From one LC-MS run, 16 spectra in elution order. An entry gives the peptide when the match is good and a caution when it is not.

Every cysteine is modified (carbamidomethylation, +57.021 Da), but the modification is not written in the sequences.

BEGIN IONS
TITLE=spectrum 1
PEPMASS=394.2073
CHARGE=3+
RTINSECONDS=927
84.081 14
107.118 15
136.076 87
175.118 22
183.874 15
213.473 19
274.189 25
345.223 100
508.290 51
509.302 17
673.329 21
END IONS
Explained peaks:
ion	m/z
Imm-K-NH3	84.081
Imm-Y	136.076
y1	175.118
y2	274.189
y3	345.223
y4	508.290
b6	673.329
Sequence: RKADSDYAVR
ID confidence: 0.90
Other contenders: none
Matched intensity: 83%; Order taken from the database: R1-D6

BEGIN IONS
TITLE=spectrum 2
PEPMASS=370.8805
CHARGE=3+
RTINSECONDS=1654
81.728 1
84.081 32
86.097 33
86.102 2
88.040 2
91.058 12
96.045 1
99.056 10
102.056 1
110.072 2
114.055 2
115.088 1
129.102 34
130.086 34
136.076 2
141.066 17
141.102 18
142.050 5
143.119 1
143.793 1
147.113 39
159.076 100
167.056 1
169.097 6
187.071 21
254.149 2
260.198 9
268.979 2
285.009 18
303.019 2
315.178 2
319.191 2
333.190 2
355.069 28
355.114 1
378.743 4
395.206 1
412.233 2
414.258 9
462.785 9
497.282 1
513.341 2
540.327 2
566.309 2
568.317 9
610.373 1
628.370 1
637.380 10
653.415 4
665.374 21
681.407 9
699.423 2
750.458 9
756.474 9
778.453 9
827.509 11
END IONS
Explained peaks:
ion	m/z
Imm-K-NH3	84.081
Imm-L/I	86.097
a1	88.040
y1-H2O	129.102
y1-NH3	130.086
AP-CO internal	141.102
y1	147.113
a2	159.076
AP internal	169.097
b2	187.071
PGV internal	254.149
y2	260.198
ASR internal	315.178
y7++	378.743
PASR internal	412.233
y8++	414.258
y9++	462.785
y5	513.341
y7	756.474
y8	827.509
Sequence: DAPASRPGVLK
ID confidence: 0.99
Other contenders: none
Matched intensity: 66%; Order taken from the database: D1-A2, S5-R6, P7-V9

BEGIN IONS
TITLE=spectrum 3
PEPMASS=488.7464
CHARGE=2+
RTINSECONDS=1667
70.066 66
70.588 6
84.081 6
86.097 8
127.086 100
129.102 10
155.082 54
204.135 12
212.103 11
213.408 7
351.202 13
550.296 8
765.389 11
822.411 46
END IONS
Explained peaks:
ion	m/z
Imm-P	70.066
Imm-K-NH3	84.081
a2	127.086
y1-H2O	129.102
b2	155.082
y2	204.135
b3	212.103
y3	351.202
y6	550.296
y9	765.389
y10	822.411
Sequence: GPGGGTAGAFGK
ID confidence: 0.90
Other contenders: none
Matched intensity: 94%; Order taken from the database: G1-P2, G4-T6, A7-A9, G11-K12

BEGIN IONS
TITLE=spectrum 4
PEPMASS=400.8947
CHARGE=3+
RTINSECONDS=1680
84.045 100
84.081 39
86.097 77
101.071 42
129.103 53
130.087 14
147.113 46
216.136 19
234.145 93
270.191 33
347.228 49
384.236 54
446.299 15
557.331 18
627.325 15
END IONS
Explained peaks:
ion	m/z
Imm-Q-NH3	84.045
Imm-K-NH3	84.081
Imm-L/I	86.097
Imm-Q	101.071
y1-H2O	129.103
y1-NH3	130.087
y1	147.113
y2-H2O	216.136
y2	234.145
b2	270.191
y3	347.228
b3	384.236
y4	446.299
y5-NH3	557.331
b5	627.325
Sequence: RLNQDQVLSK
ID confidence: 0.99
Other contenders: none
Matched intensity: 100%; Order taken from the database: R1-L2, Q4-D5

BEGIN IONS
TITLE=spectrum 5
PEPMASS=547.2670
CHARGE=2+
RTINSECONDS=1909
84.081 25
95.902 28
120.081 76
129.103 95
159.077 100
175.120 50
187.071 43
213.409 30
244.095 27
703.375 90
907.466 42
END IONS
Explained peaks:
ion	m/z
Imm-K-NH3	84.081
Imm-F	120.081
a2	159.077
y1	175.120
b2	187.071
b3	244.095
y6	703.375
y8	907.466
Sequence: DAGFGDEVKR
ID confidence: 0.90
Other contenders: none
Matched intensity: 75%; Order taken from the database: D1-A2, G5-K9

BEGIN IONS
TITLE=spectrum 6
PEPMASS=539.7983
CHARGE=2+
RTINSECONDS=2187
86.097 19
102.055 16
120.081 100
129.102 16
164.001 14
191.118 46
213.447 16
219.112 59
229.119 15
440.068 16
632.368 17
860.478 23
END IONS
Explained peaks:
ion	m/z
Imm-L/I	86.097
Imm-E	102.055
Imm-F	120.081
y1-H2O	129.102
a2	191.118
b2	219.112
EV internal	229.119
y5	632.368
y7	860.478
Sequence: FAEVIRESK
ID confidence: 0.90
Other contenders: none
Matched intensity: 87%; Order taken from the database: F1-A2, E3-V4, I5-K9

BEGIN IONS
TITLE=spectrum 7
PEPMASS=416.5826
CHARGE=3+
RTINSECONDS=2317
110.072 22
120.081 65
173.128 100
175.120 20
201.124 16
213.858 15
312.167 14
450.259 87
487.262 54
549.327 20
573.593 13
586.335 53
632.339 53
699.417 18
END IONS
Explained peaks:
ion	m/z
Imm-H	110.072
y1	175.120
y3-NH3	312.167
b4	450.259
y5	487.262
b5	549.327
y6	586.335
y7	699.417
Sequence: RGVHVIVGTPGR
ID confidence: 0.90
Other contenders: none
Matched intensity: 52%; Order taken from the database: R1-H4, G8-G11

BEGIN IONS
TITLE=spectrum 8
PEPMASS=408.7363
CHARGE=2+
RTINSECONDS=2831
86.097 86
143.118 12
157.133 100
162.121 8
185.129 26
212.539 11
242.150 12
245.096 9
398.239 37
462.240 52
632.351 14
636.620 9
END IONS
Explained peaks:
ion	m/z
Imm-L/I	86.097
a2	157.133
b2	185.129
b3	242.150
PM[+15.9949] internal	245.096
y4-CH4SO	398.239
y4	462.240
y6	632.351
Sequence: ALGIPM[+15.9949]AK
ID confidence: 0.90
Other contenders: none
Matched intensity: 90%; Order taken from the database: A1-L2, P5-K8

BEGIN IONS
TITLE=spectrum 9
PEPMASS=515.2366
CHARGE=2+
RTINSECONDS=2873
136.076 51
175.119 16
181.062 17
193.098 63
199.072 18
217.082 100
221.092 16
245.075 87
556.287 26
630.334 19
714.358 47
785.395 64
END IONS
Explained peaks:
ion	m/z
Imm-Y	136.076
y1	175.119
a2	217.082
b2	245.075
y4	556.287
y6	714.358
y7	785.395
Sequence: DEAGTFAYR
ID confidence: 0.99
Other contenders: none
Matched intensity: 75%; Order taken from the database: D1-E2, G4-T5, F6-Y8

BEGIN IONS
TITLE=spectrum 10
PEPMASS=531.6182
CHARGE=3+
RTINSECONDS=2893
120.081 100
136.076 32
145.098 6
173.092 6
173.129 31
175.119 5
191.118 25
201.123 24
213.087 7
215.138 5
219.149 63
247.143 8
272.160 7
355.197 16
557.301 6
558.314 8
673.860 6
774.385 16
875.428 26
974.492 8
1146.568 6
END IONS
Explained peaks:
ion	m/z
Imm-F	120.081
TA-CO internal	145.098
TA internal	173.092
VT-CO internal	173.129
VT internal	201.123
a2	219.149
b2	247.143
VTA internal	272.160
y13++	673.860
y7	774.385
y8	875.428
y9	974.492
y11	1146.568
Sequence: FVTVTAVTGNENGRK
ID confidence: 0.90
Other contenders: none
Matched intensity: 75%; Order taken from the database: F1-V2, T3-V4, T5-A6, G9-K15

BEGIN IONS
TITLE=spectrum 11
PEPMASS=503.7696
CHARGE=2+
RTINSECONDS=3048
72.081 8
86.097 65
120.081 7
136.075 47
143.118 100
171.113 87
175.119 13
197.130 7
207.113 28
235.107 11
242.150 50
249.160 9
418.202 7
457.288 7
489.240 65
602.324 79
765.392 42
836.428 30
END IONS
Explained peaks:
ion	m/z
Imm-L/I	86.097
Imm-Y	136.075
a2	143.118
b2	171.113
y1	175.119
AY-CO internal	207.113
AY internal	235.107
b3	242.150
y3	418.202
y4	489.240
y5	602.324
y6	765.392
y7	836.428
Sequence: GLAYIANER
ID confidence: 0.99
Other contenders: none
Matched intensity: 94%; Order taken from the database: G1-L2, N7-E8

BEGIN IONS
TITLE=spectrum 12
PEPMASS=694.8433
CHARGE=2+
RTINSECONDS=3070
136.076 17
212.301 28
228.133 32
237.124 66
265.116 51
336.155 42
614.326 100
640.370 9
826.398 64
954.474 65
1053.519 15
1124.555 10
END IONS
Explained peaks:
ion	m/z
Imm-Y	136.076
AVG internal	228.133
a2	237.124
b2	265.116
b3	336.155
y6	614.326
y8	826.398
y10	954.474
y11	1053.519
y12	1124.555
Sequence: TYAVGAPDPAAAER
ID confidence: 0.90
Other contenders: none
Matched intensity: 93%; Order taken from the database: T1-Y2, G5-A6, P7-D8, P9-R14

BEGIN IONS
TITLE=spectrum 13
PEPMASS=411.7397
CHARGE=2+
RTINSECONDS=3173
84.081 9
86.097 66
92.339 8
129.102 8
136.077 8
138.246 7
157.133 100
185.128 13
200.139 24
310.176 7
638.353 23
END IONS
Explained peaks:
ion	m/z
Imm-K-NH3	84.081
Imm-L/I	86.097
y1-H2O	129.102
Imm-Y	136.077
a2	157.133
b2	185.128
y2	310.176
y6	638.353
Sequence: ALGLGTYK
ID confidence: 0.90
Other contenders: none
Matched intensity: 86%; Order taken from the database: A1-L2, G3-T6, Y7-K8

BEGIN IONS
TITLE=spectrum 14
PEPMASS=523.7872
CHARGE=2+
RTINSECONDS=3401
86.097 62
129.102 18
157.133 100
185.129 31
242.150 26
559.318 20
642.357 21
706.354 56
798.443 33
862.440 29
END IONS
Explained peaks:
ion	m/z
Imm-L/I	86.097
a2	157.133
b2	185.129
b3	242.150
y5	559.318
y6-CH4SO	642.357
y6	706.354
y8-CH4SO	798.443
y8	862.440
Sequence: ALGVM[+15.9949]VEGVR
ID confidence: 0.90
Other contenders: none
Matched intensity: 95%; Order taken from the database: A1-L2, V6-R10

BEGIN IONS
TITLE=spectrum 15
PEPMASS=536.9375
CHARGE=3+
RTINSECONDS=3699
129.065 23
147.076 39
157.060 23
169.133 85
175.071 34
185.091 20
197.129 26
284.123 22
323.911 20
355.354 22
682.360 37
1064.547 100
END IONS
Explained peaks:
ion	m/z
a2	147.076
b2-H2O	157.060
PV-CO internal	169.133
b2	175.071
SP internal	185.091
PV internal	197.129
PDA internal	284.123
y6	682.360
y10	1064.547
Sequence: SSSSPVPDAVAAHLDR
ID confidence: 0.60
Other contenders: none

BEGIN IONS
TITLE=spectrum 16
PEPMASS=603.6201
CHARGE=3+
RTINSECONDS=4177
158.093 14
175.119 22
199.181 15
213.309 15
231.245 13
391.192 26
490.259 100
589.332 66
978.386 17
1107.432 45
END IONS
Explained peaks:
ion	m/z
a3	158.093
y1	175.119
y3	391.192
y4	490.259
y5	589.332
b9	978.386
b10	1107.432
Sequence: AGGFHYTEDELVVSER
ID confidence: 0.90
Other contenders: none
Matched intensity: 87%; Order taken from the database: A1-D9, S14-E15

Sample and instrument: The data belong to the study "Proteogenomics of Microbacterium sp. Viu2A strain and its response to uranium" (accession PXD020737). Sample source (organism): Microbacterium sp. Experimental condition: strain: Viu2A. The digest was prepared with trypsin. Which instrument? Q Exactive HF.